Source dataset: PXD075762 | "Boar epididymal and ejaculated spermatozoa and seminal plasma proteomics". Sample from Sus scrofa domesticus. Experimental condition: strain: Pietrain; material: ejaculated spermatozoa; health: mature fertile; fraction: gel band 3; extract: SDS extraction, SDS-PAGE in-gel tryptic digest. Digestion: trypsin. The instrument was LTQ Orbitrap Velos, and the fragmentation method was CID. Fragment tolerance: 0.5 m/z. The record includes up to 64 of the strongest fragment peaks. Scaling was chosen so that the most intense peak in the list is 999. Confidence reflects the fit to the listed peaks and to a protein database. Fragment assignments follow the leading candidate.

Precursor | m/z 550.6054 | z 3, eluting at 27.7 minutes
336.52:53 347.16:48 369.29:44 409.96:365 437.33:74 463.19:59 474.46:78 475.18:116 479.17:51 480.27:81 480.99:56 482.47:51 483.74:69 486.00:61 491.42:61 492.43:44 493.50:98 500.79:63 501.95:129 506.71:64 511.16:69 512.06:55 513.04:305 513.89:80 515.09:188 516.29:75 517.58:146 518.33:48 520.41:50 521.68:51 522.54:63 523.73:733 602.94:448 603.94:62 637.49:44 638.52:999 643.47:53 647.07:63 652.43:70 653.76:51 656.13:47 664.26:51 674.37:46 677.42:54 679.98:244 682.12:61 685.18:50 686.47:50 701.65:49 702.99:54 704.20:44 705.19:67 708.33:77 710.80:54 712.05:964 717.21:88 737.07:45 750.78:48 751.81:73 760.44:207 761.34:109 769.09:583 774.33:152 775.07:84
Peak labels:
  409.96 y7 2+
  475.18 y12 3+
  513.04 y13 3+
  515.09 y5
  516.29 y5 13C
  602.94 y10 2+
  638.52 y11 2+
  712.05 y12 2+
  769.09 y13 2+
Peptide: INM(ox)AQEEFRPAATR (prob. 0.99)
Molecular formula: C69H112N22O23S
Precursor mass error: -2.9 ppm
Explained intensity: 47%
Bond coverage: 6 of 13
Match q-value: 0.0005
Measured neutral mass: 1648.794 Da
Stretches of unproven order: Q5-E7, F8-R9, P10-R14